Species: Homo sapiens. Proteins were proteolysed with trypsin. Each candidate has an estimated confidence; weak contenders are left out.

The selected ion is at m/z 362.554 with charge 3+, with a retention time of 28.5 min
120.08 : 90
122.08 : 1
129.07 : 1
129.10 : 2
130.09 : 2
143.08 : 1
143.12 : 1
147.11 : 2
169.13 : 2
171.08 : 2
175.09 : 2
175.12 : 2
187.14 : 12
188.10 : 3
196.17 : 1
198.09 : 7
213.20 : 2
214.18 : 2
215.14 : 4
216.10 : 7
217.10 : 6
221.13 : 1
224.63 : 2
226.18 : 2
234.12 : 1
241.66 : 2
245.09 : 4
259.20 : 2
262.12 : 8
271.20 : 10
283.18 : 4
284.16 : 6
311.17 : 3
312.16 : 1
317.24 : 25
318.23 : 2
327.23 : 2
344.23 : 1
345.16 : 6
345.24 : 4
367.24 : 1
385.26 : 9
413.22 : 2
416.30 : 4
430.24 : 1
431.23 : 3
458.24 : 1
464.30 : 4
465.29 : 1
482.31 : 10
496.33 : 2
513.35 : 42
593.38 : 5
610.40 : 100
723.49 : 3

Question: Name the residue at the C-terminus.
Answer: Lysine, K.

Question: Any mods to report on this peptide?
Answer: No, none.

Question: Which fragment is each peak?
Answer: y1 +K at 147.11, y3 +LR at 416.30, y4 +P at 513.35, y5 +P at 610.40, y6 +I at 723.49, b2 +FN at 262.12, y1-H2O at 129.10, y1-NH3 at 130.09, y4-NH3 at 496.33, y5-NH3 at 593.38, b2-NH3 at 245.09, b3-H2O at 345.16, b4-H2O at 458.24, a2 at 234.12, internal TI-CO at 187.14, internal NT-CO at 188.10, internal NT-H2O at 198.09, internal TI at 215.14, internal NT at 216.10, internal PLR at 367.24, internal PPLR at 464.30, immonium F at 120.08

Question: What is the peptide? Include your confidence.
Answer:
* FNTIPPLRK 99%

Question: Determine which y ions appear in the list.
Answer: y1, y3, y4, y5 and y6.

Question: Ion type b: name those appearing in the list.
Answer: b2.

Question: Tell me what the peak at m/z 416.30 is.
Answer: m/z 416.30 corresponds to y3, i.e. the last 3 residues (LRK), charge 1+.